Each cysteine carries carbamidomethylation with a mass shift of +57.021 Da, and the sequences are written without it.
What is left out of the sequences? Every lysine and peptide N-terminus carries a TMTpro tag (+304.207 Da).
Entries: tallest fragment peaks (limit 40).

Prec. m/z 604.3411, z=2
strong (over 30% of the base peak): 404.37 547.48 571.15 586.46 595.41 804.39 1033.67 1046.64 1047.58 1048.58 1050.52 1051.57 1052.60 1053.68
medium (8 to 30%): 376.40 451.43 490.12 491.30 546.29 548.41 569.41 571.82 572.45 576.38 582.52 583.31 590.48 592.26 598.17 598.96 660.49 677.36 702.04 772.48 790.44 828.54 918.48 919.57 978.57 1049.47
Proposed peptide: VWSLQDR
How sure: 0.98
PTMs: only the fixed ones | Formula: C48[13C]7H87N13[15N]2O15 | Calculated monoisotopic mass: 1206.6682 Da | Precursor mass error: -0.4 ppm | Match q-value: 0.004 | Protein match: Transducin beta-like protein 3 (TBL3, Q12788) | Location: 179-185 | Taxon: Homo sapiens | Measured neutral mass: 1206.668 Da | Stretches of unproven order: none
Matched peaks:
376.40: a1
404.37: b1
572.45: b2-H2O
590.48: b2
595.41: precursor-H2O 2+
677.36: b3
772.48: b4-H2O
790.44: b4
804.39: y6
918.48: b5
919.57: b5 M+1
1033.67: b6

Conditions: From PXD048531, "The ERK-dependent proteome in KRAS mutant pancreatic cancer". Species: Homo sapiens. The sample: material: cultured cells; health: pancreatic ductal adenocarcinoma (KRAS mutant); extract: total peptides (global proteome); multiplexed conditions: SCH772984 1 uM vs vehicle (DMSO), 1 h and 24 h; fraction: 8. The sample was digested using trypsin. MS/MS on Orbitrap Fusion Lumos, fragmentation by CID. Low-resolution MS/MS; allow 0.5 m/z on fragment masses.